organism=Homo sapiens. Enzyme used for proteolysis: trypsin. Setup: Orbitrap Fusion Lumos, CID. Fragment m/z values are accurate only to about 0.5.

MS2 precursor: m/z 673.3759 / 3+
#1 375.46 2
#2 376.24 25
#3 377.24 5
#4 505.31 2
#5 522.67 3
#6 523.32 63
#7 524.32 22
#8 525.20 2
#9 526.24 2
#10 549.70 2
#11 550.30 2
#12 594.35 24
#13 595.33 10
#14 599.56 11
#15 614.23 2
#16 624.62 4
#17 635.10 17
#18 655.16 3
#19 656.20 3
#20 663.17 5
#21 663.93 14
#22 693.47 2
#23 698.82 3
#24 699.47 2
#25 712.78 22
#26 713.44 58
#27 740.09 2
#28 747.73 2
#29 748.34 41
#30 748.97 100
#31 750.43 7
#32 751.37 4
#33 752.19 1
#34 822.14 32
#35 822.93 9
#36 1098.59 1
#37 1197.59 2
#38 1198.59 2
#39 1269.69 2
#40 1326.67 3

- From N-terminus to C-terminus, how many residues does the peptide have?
  The peptide is 18 residues long.

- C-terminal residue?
  K, lysine.

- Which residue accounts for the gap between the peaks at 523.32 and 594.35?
  The step is 71.03; alanine (A) has residue mass 71.04 and matches it.

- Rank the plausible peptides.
  #1 VQGGALEDSQLVAGVAFK[TMT6plex] (confident, 99%)

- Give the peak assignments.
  {"523.32": "y2", "748.34": "b16 2+", "822.14": "b17 2+", "376.24": "y1", "594.35": "y3", "524.32": "y2 M+1", "712.78": "b15 2+", "635.10": "b13 2+", "599.56": "b12 2+", "595.33": "y3 M+1", "750.43": "y5", "377.24": "y1 M+1", "663.17": "b14 2+", "751.37": "y5 M+1", "505.31": "y2-H2O", "693.47": "y4", "1197.59": "b12", "1098.59": "b11"}